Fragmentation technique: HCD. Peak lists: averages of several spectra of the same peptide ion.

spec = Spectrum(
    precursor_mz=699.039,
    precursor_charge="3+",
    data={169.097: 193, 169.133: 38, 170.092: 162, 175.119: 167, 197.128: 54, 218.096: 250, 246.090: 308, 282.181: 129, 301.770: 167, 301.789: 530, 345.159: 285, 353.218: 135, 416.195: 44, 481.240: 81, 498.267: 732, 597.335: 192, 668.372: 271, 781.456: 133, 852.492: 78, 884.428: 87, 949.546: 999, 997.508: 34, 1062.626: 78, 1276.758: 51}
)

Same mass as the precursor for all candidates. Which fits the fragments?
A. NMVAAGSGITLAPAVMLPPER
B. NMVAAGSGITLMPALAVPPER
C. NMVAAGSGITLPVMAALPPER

NMVAAGSGITLMPALAVPPER, choice B. Matched b and y ions: 6 for A, 10 for B and 6 for C.

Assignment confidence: 0.99
Explained peaks: internal PA = 169.097, internal VP-CO = 169.133, y1 = 175.119, internal VP = 197.128, a2 = 218.096, b2 = 246.090, internal PAL = 282.181, b3 = 345.159, internal PALA = 353.218, b4 = 416.195, y4-NH3 = 481.240, y4 = 498.267, y5 = 597.335, y6 = 668.372, y7 = 781.456, y8 = 852.492, b10-H2O = 884.428, y9 = 949.546, b11-H2O = 997.508